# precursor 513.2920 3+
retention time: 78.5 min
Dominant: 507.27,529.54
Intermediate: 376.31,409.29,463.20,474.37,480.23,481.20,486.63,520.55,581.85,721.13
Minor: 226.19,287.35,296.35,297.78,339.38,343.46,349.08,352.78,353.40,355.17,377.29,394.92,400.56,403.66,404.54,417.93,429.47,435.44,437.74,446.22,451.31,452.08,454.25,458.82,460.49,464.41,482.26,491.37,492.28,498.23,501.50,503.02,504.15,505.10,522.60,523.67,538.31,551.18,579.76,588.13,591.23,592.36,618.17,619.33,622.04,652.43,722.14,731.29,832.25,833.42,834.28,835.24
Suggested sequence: AYQC[+57.0215]VVLLQSK[+229.1629] (prob. 99%)
Chemical formula: C66[13C]4H117N16[15N]O19S
Monoisotopic mass: 1536.8537 Da
Source protein: Arginine--tRNA ligase, cytoplasmic (Rars1, Q9D0I9)
Fragment assignments: 507.27 [prec-18^3], 529.54 [b9-18^2], 474.37 [b8^2], 409.29 [y5^2], 463.20 [y2], 581.85 [b10^2], 721.13 [b6], 376.31 [y1], 458.82 [y6^2], 834.28 [b7], 591.23 [y3], 296.35 [y3^2], 505.10 [b4-18], 622.04 [b5], 652.43 [y9^2], 377.29 [y1 iso1], 722.14 [b6 iso1], 592.36 [y3 iso1], 835.24 [b7 iso1]

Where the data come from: Organism: Mus musculus. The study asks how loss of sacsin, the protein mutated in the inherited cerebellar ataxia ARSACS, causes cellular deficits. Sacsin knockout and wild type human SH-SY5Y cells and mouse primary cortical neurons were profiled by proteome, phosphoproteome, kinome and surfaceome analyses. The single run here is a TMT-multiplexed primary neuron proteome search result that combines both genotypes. Protein cleavage by trypsin. Fragmented by CID. Fragments were measured at unit resolution, so match them within 0.5 m/z.